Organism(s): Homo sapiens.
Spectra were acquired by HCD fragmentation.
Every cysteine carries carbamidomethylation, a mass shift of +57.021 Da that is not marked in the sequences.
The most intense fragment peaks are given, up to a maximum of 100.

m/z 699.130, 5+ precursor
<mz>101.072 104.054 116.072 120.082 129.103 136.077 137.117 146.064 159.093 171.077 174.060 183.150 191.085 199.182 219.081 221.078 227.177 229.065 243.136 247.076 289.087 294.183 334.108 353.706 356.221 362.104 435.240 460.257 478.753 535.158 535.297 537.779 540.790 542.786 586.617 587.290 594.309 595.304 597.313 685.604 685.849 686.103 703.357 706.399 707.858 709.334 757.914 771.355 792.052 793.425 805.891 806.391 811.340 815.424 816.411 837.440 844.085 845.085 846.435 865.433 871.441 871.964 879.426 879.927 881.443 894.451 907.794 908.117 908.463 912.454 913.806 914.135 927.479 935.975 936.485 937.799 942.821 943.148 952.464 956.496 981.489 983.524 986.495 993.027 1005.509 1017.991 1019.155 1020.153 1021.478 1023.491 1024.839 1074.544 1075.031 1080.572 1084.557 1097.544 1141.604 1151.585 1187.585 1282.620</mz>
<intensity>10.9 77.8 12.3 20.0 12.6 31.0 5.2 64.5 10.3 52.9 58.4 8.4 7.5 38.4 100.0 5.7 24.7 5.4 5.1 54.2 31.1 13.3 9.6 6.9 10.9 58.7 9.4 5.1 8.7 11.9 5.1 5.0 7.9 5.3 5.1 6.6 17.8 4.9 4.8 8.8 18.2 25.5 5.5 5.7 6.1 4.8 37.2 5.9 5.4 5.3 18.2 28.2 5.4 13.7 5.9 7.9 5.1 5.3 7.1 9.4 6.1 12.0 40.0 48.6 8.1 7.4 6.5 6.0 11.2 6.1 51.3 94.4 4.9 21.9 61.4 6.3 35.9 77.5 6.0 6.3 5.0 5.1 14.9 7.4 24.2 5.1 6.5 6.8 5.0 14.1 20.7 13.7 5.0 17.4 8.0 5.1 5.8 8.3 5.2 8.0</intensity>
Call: (ac)-MDMDMSPLRPQNYLFGCELKADKDYHFK
P(correct): 0.99
Other contenders: -
Formula: C154H231N39O46S4
Backbone bonds with an ion: 17 of 27
From protein: Nucleophosmin (NPM1, P06748)
Location: 5-32
Taxon: Homo sapiens
Precursor neutral mass: 3490.614 Da
Residues the ladder does not order: L8-Y13, G16-L19, Y25-H26, F27-K28
Peak labels: 294.183 y2 +FK, 594.309 y4 +YH, 709.334 y5 +D, 837.440 y6 +K, 952.464 y7 +D, 1023.491 y8 +A, 1151.585 y9 +K, 805.891 y13(2+), 879.426 y14(2+) +F, 586.617 y14(3+), 935.975 y15(2+) +L, 881.443 y21(3+), 913.806 y22(3+) +P, 942.821 y23(3+) +S, 986.495 y24(3+) +M, 1024.839 y25(3+) +D, 174.060 b1 +(ac)-M, 289.087 b2 +D, 535.158 b4 +MD, 811.340 b13(2+), 129.103 y1-H2O, 146.064 a1, 334.108 int DMS, 362.104 int DMD, 101.072 immonium Q, 104.054 immonium M, 120.082 immonium F, 136.077 immonium Y, 806.391 y13(2+) iso1, 879.927 y14(2+) iso1, 914.135 y22(3+) iso1, 943.148 y23(3+) iso1